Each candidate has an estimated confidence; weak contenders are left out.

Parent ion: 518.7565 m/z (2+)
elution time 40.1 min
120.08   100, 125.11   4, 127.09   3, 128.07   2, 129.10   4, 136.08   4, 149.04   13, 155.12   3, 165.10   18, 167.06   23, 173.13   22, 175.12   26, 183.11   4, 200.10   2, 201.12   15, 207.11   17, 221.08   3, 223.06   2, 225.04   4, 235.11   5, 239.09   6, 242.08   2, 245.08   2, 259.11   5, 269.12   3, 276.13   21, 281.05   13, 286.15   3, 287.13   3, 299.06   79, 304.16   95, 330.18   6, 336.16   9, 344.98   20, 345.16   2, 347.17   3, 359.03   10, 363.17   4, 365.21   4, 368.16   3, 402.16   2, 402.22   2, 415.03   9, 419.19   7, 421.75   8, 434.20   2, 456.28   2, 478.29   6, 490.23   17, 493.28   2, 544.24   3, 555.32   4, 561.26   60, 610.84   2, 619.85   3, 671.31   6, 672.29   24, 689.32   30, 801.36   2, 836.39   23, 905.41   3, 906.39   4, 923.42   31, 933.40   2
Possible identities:
1. LSFQAADER, 99%
Formula: C44H69N13O16
Calculated monoisotopic mass: 1035.4985 Da
Precursor mass error: -0.1 ppm
Backbone bonds with an ion: 8 of 8
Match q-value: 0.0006
From protein: Myosin-VIIa (PTSG_01118, F2U0V3)
Protein's organism: Salpingoeca rosetta
Assigned peaks:
120.08 → Imm-F
304.16 → y_2
561.26 → y_5
923.42 → y_8
689.32 → y_6
175.12 → y_1
672.29 → y_6-NH3
836.39 → y_7
173.13 → a_2
276.13 → internal FQ
490.23 → y_4
207.11 → internal SF-CO
201.12 → b_2
336.16 → y_6-H2O²⁺
419.19 → y_3
671.31 → y_6-H2O
330.18 → b_3-H2O
235.11 → internal SF
906.39 → y_8-NH3
183.11 → b_2-H2O
363.17 → internal SFQ
905.41 → y_8-H2O
287.13 → y_2-NH3
347.17 → internal FQA
286.15 → y_2-H2O
544.24 → y_5-NH3
345.16 → y_6²⁺
402.16 → y_3-NH3
434.20 → internal SFQA
200.10 → internal QA
245.08 → internal DE

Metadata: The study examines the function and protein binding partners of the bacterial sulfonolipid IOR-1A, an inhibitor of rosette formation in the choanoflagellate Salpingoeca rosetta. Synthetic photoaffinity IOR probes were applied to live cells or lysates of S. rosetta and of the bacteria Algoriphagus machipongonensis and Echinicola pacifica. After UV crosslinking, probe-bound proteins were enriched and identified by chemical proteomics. The protease here was trypsin.